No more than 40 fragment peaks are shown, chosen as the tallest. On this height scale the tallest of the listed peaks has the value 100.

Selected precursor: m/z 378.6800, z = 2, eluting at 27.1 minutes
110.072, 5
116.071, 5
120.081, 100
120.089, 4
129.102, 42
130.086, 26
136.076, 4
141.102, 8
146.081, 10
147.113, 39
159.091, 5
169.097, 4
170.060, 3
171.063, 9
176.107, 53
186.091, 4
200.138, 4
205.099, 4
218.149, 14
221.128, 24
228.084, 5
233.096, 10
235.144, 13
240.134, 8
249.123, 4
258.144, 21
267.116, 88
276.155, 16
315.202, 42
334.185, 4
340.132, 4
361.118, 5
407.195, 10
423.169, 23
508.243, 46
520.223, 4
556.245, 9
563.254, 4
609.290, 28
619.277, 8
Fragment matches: immonium F at 120.081; y1-H2O at 129.102; y1-NH3 at 130.086; y1 at 147.113; int TM-CO at 205.099; a2 at 221.128; int TM at 233.096; b2 at 249.123; y2-H2O at 258.144; y2 at 276.155; y3 at 407.195; y4 at 508.243; y5 at 609.290
Top hit: FTTMEK
Confidence: 0.90
Formula: C33H53N7O11S; Precursor error: -9.1 ppm; Species: Homo sapiens

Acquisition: Taxon: Homo sapiens. Method used for fragmentation: HCD.